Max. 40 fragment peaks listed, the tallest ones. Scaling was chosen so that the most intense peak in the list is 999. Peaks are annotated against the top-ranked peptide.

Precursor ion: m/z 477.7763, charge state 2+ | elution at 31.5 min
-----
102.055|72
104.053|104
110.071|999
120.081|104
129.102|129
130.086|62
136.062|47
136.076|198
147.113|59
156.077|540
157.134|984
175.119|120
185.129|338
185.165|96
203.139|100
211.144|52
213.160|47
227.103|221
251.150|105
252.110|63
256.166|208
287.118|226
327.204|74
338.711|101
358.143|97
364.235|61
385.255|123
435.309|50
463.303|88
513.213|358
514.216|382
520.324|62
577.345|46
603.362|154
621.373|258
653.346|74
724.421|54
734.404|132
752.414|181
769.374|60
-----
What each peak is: 203.139 y2 +LA, 213.160 b2 +VI, 463.303 b4 +LH, 520.324 b5 +G, 621.373 b6 +T, 752.414 b7 +M, 185.129 y2-H2O, 603.362 b6-H2O, 734.404 b7-H2O, 185.165 a2, 435.309 a4, 724.421 a7, 364.235 int. ILH, 104.053 imm M, 110.071 imm H
Top candidate: VILHGTMLA (prob. 0.99)
Elemental formula: C43H75N11O11S
Theoretical neutral mass: 953.5368 Da
Error: +1.3 ppm
Bond coverage: 5 of 8
Measured neutral mass: 953.538 Da

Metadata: Digest: trypsin. The peptide ions were fragmented by HCD.